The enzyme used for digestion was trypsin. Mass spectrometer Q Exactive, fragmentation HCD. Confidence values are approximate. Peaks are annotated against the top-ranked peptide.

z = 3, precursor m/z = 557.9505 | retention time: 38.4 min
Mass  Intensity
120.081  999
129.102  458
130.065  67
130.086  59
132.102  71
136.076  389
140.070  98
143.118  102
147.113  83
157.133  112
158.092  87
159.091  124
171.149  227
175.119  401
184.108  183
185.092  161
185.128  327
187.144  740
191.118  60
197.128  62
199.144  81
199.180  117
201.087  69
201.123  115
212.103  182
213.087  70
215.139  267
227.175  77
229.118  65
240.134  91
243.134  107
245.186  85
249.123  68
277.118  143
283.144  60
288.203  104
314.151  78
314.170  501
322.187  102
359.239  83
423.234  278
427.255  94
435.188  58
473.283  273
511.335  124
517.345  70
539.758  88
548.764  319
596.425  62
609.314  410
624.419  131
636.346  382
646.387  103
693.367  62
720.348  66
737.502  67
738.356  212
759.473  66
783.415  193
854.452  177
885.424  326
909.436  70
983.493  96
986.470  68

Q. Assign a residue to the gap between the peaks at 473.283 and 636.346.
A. For a gap of 163.063, the match is tyrosine (Y), with residue mass 163.063.

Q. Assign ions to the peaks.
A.
175.119: y_1+ +R
288.203: y_2+ +L
359.239: y_3+ +A
473.283: y_4+ +N
636.346: y_5+ +Y
783.415: y_6+ +F
854.452: y_7+ +A
983.493: y_8+ +E
215.139: b_2+ +TL
158.092: y_1-NH3+
720.348: y_13-H2O++
197.128: b_2-H2O+
187.144: a_2+
120.081: imm(F)
136.076: imm(Y)

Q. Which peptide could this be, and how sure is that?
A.
  TLSGQTTEAFYNALR, probability 99%

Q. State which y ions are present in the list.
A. y1, y2, y3, y4, y5, y6, y7 and y8.

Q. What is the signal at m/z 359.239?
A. The ion y_3+ accounts for m/z 359.239: the last 3 residues (ALR), charge 1+.

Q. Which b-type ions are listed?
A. b2.